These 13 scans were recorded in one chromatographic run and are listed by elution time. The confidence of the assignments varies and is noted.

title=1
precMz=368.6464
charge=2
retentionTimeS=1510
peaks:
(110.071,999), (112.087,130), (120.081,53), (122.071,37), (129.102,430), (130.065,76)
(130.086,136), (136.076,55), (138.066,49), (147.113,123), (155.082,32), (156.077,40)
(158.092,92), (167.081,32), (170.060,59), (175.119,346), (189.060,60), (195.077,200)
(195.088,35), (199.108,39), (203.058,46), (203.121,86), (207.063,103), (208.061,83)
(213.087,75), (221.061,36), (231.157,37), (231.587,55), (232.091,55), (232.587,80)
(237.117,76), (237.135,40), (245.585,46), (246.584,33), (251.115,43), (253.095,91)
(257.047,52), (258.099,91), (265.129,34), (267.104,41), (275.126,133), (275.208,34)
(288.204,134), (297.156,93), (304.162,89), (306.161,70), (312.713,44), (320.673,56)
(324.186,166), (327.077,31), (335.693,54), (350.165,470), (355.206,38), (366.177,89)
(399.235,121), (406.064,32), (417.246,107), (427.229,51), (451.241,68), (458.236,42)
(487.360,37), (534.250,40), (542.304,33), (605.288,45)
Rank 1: unidentified

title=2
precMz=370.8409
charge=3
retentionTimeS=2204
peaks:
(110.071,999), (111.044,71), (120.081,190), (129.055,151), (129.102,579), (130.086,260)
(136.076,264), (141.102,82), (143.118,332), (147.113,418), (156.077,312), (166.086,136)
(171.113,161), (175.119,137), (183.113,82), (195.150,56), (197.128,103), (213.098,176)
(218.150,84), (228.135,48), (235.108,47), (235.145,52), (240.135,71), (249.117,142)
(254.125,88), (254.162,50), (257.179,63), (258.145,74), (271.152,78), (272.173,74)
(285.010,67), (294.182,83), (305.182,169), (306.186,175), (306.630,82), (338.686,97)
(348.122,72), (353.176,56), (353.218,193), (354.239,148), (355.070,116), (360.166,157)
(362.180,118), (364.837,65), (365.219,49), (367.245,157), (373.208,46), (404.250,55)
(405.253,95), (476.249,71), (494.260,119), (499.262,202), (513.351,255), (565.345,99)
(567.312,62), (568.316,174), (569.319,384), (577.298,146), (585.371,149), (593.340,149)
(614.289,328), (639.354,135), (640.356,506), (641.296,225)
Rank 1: unassigned

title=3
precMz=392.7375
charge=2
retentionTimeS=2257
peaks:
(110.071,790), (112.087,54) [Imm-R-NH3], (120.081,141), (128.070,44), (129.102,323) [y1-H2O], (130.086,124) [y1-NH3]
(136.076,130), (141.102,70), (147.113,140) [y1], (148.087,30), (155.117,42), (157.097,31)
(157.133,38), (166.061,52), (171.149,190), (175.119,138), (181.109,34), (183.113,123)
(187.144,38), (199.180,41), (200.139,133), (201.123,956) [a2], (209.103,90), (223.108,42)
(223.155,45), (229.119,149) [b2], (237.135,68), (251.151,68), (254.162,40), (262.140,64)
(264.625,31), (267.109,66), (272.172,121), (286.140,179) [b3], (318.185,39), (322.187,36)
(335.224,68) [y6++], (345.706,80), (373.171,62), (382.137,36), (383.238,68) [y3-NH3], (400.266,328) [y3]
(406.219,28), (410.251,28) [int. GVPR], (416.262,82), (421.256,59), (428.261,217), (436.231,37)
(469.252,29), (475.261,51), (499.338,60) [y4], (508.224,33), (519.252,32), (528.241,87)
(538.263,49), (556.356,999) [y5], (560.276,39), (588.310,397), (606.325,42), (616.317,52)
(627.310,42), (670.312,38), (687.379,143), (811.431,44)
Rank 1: DLGVPRK - 75%
Probably mixed in: NLHALVHEDK [z=3] - y2 262.140, b4 436.231, y4 528.241, y5 627.310, y7 811.431

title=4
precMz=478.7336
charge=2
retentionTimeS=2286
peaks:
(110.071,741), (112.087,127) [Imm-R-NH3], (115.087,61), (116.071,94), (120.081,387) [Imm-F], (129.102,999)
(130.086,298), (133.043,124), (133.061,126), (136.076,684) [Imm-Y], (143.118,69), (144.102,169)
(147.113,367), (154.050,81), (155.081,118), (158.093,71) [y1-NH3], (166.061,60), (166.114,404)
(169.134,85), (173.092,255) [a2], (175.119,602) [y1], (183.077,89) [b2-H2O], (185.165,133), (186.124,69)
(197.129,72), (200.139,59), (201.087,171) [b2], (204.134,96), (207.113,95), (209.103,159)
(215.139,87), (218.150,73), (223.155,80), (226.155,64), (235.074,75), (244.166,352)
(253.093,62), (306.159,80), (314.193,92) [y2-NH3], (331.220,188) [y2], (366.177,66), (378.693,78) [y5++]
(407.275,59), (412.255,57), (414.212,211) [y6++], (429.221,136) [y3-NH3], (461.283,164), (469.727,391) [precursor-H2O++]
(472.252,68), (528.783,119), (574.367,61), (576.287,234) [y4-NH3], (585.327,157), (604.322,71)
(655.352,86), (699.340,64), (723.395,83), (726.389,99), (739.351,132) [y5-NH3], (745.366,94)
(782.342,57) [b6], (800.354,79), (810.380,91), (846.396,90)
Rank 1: EAYFDRR - 65%

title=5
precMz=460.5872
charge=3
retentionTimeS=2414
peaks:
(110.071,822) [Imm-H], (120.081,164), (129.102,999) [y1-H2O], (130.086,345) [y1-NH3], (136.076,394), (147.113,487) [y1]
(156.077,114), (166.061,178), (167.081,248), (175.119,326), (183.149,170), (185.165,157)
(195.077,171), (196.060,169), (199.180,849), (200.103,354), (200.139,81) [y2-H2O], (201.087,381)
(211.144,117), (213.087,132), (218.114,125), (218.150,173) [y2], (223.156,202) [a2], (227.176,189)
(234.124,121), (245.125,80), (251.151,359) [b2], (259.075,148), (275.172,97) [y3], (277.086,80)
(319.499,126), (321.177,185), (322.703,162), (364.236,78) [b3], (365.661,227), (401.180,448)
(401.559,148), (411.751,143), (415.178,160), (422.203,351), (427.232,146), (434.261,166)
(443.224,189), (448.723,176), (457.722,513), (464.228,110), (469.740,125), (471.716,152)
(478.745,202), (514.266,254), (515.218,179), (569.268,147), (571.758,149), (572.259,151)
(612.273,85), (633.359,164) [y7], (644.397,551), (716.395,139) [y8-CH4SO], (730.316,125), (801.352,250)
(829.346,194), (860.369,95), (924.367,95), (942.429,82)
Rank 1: LHIVHM[+15.9949]STGIGAK - 90%
Explained intensity: 27%

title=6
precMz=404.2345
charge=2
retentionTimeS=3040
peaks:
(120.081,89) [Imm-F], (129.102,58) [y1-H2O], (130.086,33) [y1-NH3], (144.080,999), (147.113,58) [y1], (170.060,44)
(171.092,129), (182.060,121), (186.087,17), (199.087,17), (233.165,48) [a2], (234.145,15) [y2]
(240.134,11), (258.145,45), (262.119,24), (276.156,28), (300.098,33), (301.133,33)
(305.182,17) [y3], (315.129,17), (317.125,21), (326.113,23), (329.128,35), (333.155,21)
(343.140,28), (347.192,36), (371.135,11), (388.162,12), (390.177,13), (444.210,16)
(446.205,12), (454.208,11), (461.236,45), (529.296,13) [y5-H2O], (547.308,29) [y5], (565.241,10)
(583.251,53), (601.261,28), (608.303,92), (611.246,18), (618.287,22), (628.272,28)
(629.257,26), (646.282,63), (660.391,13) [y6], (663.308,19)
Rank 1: FIELASK - 85%
Explained intensity: 15%

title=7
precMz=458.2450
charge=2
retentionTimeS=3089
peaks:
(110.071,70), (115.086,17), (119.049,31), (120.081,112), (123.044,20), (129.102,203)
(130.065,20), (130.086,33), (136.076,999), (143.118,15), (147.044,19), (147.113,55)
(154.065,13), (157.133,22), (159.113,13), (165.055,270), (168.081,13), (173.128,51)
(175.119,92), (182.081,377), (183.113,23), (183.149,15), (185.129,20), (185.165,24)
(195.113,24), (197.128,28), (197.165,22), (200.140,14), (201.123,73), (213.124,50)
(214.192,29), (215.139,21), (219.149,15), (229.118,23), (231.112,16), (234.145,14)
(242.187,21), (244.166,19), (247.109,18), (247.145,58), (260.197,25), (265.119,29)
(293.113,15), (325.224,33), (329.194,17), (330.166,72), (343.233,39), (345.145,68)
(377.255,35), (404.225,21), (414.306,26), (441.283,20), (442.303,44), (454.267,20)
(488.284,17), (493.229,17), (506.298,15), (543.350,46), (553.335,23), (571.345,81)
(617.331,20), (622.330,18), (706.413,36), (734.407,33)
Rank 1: unassigned

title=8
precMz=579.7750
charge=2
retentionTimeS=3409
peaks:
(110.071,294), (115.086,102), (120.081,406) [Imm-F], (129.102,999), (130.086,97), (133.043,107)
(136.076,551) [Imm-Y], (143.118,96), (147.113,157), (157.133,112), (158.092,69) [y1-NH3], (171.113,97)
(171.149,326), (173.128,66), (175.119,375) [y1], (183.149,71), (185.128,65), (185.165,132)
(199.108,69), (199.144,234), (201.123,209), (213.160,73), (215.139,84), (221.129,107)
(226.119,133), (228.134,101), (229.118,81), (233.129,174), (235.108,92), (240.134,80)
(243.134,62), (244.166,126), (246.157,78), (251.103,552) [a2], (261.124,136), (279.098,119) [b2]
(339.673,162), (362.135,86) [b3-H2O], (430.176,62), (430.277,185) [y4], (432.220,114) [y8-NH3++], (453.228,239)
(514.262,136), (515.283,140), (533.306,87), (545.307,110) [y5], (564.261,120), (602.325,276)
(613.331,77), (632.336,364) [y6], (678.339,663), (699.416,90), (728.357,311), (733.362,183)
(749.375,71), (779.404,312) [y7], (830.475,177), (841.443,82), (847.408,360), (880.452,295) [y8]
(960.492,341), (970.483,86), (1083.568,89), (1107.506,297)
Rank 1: DYTFSDAALR - 95%
Explained intensity: 29%
Probably mixed in: VVINMGIGEAR [z=2] - b2 199.144, y2 246.157, y6 602.325, y7 733.362, y8 847.408, y9 960.492

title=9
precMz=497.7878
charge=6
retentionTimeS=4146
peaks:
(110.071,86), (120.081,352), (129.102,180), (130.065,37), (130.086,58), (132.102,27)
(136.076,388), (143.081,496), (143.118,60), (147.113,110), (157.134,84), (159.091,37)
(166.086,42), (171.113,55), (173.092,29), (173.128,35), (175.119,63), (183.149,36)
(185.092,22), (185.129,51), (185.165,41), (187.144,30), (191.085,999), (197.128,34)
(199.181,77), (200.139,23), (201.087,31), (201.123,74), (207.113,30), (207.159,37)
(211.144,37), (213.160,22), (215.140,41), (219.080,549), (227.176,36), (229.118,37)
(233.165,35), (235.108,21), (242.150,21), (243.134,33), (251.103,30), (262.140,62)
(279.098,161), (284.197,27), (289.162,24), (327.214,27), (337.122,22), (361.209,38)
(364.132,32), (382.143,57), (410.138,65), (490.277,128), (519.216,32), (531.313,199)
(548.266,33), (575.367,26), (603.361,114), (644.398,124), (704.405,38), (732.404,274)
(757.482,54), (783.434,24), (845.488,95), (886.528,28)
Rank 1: no peptide assigned

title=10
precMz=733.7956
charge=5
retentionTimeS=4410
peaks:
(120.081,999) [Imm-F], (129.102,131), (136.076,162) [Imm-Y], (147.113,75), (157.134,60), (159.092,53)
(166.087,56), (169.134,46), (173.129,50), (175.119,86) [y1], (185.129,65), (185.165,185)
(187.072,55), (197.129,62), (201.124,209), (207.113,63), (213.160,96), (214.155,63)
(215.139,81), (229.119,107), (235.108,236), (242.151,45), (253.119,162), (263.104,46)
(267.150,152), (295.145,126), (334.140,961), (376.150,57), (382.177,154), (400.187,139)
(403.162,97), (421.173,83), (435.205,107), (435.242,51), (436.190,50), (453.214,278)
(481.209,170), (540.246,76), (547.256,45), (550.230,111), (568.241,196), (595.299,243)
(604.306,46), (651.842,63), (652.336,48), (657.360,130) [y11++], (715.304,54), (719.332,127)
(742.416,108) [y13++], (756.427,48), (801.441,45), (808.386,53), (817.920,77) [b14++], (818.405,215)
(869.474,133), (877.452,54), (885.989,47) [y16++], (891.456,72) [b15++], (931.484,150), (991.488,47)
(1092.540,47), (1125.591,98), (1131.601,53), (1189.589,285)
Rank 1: ERIGETIYRLGMTNFLTSVGLPAVPQMVYRPR - 60%
Probably mixed in: ALAELGEAGGVVTVLVDNDISR [z=3] - b2 185.129, y5 604.306, y6 719.332, y7 818.405, y8 931.484, y10 1131.601

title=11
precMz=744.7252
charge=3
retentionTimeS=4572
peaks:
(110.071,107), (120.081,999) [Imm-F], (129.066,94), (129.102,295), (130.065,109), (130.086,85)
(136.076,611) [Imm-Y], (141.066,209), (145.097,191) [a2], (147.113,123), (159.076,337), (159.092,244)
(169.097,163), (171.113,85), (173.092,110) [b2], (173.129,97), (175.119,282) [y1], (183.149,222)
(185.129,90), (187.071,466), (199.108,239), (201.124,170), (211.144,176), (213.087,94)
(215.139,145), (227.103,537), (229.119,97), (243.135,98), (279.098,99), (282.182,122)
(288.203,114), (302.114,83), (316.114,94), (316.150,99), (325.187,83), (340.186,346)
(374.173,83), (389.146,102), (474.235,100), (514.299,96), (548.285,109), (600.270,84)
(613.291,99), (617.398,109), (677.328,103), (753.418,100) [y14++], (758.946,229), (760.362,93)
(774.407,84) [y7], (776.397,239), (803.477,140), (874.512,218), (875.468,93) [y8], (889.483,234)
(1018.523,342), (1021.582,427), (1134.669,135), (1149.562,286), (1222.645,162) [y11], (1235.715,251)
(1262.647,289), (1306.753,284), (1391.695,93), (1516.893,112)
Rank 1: TAYDYLGLISFLTAGKDEVR - 70%

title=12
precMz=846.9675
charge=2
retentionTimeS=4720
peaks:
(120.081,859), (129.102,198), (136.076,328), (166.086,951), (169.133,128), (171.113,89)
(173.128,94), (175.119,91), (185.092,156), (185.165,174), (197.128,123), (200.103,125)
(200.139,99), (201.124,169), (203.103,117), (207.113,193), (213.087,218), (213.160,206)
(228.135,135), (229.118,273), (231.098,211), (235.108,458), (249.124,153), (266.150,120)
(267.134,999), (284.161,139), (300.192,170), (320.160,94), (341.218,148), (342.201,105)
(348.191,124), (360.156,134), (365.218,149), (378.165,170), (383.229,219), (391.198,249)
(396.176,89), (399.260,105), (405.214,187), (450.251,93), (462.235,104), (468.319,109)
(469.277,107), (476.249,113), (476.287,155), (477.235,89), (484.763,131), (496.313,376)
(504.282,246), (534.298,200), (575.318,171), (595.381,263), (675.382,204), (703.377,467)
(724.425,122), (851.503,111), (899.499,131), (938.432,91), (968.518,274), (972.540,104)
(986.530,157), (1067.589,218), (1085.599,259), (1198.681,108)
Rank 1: no reliable match

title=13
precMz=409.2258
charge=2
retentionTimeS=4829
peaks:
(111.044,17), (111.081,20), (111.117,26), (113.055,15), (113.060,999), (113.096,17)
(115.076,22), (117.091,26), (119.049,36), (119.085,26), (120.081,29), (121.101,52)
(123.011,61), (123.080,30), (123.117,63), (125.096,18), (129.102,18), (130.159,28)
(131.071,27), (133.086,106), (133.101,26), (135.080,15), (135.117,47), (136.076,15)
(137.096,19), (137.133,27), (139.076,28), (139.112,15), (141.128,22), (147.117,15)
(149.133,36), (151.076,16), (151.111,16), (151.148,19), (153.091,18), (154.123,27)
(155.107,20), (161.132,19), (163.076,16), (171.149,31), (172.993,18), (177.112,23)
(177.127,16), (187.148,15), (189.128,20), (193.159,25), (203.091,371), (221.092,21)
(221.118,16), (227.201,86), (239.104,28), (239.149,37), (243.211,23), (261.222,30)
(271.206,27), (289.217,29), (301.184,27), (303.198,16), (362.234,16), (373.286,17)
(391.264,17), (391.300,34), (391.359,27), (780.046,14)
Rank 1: unassigned

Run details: Digestion of the proteins employed trypsin. Fragmentation by HCD; spectra measured on Orbitrap Exploris 480.